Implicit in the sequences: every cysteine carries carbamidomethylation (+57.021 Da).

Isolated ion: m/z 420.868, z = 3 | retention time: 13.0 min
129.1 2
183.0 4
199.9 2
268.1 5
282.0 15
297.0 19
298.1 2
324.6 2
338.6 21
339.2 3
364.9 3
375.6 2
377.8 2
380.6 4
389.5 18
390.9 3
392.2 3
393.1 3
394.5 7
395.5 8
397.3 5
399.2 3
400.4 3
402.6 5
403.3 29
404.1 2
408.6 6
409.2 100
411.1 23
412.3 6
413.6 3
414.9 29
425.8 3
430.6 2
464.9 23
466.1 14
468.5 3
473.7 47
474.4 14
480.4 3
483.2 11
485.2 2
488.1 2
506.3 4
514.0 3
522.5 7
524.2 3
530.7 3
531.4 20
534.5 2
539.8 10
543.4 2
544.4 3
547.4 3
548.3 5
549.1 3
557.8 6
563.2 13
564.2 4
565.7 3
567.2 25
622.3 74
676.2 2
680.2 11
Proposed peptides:
1. QADEHLTTSMK (99%)
Modified residues: none
Share of listed intensity explained: 50%
Bonds covered: 5 of 10
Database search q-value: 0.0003
Source protein: Carbamoyl phosphate synthase large chain (carB, B2URJ1)
Location: 369-379
Taxon: Akkermansia muciniphila
Measured neutral mass: 1259.582 Da
Order not shown by the fragments: Q1-A2, T7-K11
Explained peaks: 199.9 [b2]; 282.0 [b5-H2O²⁺]; 297.0 [b3-H2O]; 338.6 [b6-H2O²⁺]; 389.5 [b7-NH3²⁺ or b7-H2O²⁺]; 409.2 [y7²⁺]; 414.9 [parent-H2O³⁺]; 473.7 [y8²⁺]; 483.2 [b9-H2O²⁺]; 531.4 [y9²⁺]; 563.2 [b5-H2O]; 564.2 [b5-H2O isotope]; 567.2 [y5]; 680.2 [y6]

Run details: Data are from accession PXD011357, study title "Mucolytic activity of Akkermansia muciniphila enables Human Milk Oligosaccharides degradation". The specimen is from Akkermansia muciniphila ATCC BAA-835. The study asks whether Akkermansia muciniphila can grow on human milk and degrade human milk oligosaccharides using its mucin-degrading enzymes. Label-free proteomics compared cells grown in basal medium with purified mucin (15 h) against cells grown with 10% human milk (48 h), with 4 biological replicates each and each gel lane cut into three slices. Proteolytic enzyme: trypsin. Note that the data were acquired on LTQ Orbitrap with CID fragmentation. Low-resolution MS/MS; allow 0.5 m/z on fragment masses.